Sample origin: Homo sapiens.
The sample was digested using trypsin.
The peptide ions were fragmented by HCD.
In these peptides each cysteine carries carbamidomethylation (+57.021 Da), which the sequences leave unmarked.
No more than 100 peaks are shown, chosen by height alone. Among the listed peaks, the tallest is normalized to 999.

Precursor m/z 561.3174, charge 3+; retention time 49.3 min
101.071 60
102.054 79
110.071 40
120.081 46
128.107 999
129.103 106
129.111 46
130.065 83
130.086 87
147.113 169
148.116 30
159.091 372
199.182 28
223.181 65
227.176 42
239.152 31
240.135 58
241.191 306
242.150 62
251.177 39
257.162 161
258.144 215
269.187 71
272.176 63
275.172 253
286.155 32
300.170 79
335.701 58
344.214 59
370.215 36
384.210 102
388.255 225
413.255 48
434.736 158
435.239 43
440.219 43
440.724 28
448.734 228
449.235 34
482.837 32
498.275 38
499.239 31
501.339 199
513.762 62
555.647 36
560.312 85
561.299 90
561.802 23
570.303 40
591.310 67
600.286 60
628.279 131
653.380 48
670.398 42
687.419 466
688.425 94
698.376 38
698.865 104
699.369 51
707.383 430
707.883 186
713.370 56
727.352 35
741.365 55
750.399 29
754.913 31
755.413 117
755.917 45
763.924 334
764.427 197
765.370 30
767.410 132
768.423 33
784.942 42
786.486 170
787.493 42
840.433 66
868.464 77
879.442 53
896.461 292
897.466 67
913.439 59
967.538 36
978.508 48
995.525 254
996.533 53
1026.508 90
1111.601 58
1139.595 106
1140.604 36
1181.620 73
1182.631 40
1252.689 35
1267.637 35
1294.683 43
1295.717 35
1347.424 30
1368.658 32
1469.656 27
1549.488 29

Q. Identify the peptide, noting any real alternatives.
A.
  [+42.0106]-LLNRNNEVWLIQK (prob. 0.99)

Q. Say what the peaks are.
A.
* 147.11 = y1
* 275.17 = y2
* 388.26 = y3
* 501.34 = y4
* 251.18 = y4^2+
* 687.42 = y5
* 344.21 = y5^2+
* 786.49 = y6
* 707.38 = y11^2+
* 763.92 = y12^2+
* 269.19 = b2
* 653.38 = b5
* 767.41 = b6
* 384.21 = b6^2+
* 896.46 = b7
* 448.73 = b7^2+
* 995.53 = b8
* 498.28 = b8^2+
* 1181.62 = b9
* 591.31 = b9^2+
* 1294.68 = b10
* 768.42 = b12^2+
* 129.10 = y1-H2O
* 130.09 = y1-NH3
* 257.16 = y2-H2O
* 258.14 = y2-NH3
* 670.40 = y5-NH3
* 335.70 = y5-NH3^2+
* 698.38 = y11-H2O^2+
* 698.87 = y11-NH3^2+
* 754.91 = y12-H2O^2+
* 755.41 = y12-NH3^2+
* 750.40 = b6-NH3
* 879.44 = b7-NH3
* 440.22 = b7-NH3^2+
* 978.51 = b8-NH3
* 128.11 = a1
* 241.19 = a2
* 868.46 = a7
* 967.54 = a8
* 555.65 = precursor-NH3^3+
* 199.18 = int. LI-CO
* 227.18 = int. LI
* 242.15 = int. IQ
* 272.18 = int. WL-CO
* 286.16 = int. VW
* 300.17 = int. WL
* 413.26 = int. WLI
* 499.24 = int. NRNN
* 101.07 = imm(Q)
* 102.05 = imm(E)
* 159.09 = imm(W)
* 129.11 = a1 isotope
* 148.12 = y1 isotope
* 440.72 = b7-NH3^2+ isotope
* 449.24 = b7^2+ isotope
* 688.43 = y5 isotope
* 699.37 = y11-NH3^2+ isotope
* 707.88 = y11^2+ isotope
* 755.92 = y12-NH3^2+ isotope
* 764.43 = y12^2+ isotope
* 787.49 = y6 isotope
* 897.47 = b7 isotope
* 996.53 = b8 isotope
* 1182.63 = b9 isotope

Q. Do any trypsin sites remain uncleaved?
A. After R4; 1 in total.

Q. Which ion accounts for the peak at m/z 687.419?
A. Peak at m/z 687.419, assigned y5: the last 5 residues (WLIQK), charge 1+.

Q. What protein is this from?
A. Heme-binding protein 2 (HEBP2, Q9Y5Z4), residues 185 to 197.

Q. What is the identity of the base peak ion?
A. The peak at m/z 128.107 belongs to a1, i.e. the first residue (L), charge 1+, minus CO.